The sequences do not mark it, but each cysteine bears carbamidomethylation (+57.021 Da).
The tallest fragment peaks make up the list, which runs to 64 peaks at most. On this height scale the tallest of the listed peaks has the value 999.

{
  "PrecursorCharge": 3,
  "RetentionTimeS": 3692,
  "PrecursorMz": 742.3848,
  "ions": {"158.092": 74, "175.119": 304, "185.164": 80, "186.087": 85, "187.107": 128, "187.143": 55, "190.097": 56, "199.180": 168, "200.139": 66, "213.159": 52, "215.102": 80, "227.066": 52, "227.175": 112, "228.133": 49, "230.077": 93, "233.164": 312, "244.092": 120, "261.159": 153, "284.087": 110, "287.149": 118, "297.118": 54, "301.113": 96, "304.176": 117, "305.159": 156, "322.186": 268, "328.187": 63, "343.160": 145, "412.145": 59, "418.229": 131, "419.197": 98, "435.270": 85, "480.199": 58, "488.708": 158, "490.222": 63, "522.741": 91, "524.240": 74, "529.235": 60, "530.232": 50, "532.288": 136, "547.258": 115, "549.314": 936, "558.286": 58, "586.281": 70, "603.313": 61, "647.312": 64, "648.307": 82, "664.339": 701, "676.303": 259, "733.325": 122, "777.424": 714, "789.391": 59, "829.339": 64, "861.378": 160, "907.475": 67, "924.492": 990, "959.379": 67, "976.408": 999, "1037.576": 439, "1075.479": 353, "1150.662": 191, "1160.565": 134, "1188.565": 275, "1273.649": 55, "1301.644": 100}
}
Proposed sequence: FRDQEGQDVLLFIDNIFR
Est. probability: 99%
Mods: none; Calculated monoisotopic mass: 2224.1277 Da; Precursor mass error: +2.2 ppm; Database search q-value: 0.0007; Precursor neutral mass: 2224.133 Da
Assigned peaks: 175.119 -> y1, 322.186 -> y2, 435.270 -> y3, 549.314 -> y4, 664.339 -> y5, 777.424 -> y6, 924.492 -> y7, 1037.576 -> y8, 1150.662 -> y9, 304.176 -> b2, 547.258 -> b4, 676.303 -> b5, 733.325 -> b6, 861.378 -> b7, 976.408 -> b8, 488.708 -> b8++, 1075.479 -> b9, 1188.565 -> b10, 1301.644 -> b11, 158.092 -> y1-NH3, 305.159 -> y2-NH3, 532.288 -> y4-NH3, 647.312 -> y5-NH3, 287.149 -> b2-NH3, 530.232 -> b4-NH3, 959.379 -> b8-NH3, 480.199 -> b8-NH3++, 529.235 -> b9-H2O++, 648.307 -> a5, 1160.565 -> a10, 1273.649 -> a11, 185.164 -> int VL-CO, 186.087 -> int GQ, 187.107 -> int DV-CO, 199.180 -> int LL-CO, 200.139 -> int NI-CO, 213.159 -> int VL, 215.102 -> int DV, 227.175 -> int LL, 228.133 -> int NI, 230.077 -> int DN, 233.164 -> int LF-CO, 244.092 -> int DQ, 261.159 -> int LF, 301.113 -> int GQD, 328.187 -> int DVL, 343.160 -> int QDV

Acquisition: Experimental condition: genotype: wild type. Digestion was done with trypsin. Fragmentation was done with HCD.